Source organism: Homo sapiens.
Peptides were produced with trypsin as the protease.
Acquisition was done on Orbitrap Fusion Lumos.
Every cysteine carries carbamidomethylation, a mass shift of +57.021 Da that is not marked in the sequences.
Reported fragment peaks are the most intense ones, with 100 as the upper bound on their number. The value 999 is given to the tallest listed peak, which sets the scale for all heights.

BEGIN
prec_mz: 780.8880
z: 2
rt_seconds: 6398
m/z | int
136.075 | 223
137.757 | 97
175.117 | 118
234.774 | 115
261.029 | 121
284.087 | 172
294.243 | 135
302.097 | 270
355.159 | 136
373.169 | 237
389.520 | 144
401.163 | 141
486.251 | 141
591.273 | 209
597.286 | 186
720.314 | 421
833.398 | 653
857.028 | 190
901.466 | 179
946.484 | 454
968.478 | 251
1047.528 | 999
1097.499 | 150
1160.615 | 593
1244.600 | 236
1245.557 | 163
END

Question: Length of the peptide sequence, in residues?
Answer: Peptide length = 14 residues.

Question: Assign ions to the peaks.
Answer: b3-18 at 284.087; b3 at 302.097; a4 at 373.169; b4 at 401.163; y5 at 591.273; b6-18 at 597.286; y6 at 720.314; y7 at 833.398; y8 at 946.484; y9 at 1047.528; y10 at 1160.615

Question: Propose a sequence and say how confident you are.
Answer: EGDVLTLLESEREA, 99%

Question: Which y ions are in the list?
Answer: y5, y6, y7, y8, y9 and y10.

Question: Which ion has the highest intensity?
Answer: That peak, m/z 1047.528, is y9: the last 9 residues (TLLESEREA), charge 1+.

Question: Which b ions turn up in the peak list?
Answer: b3 and b4.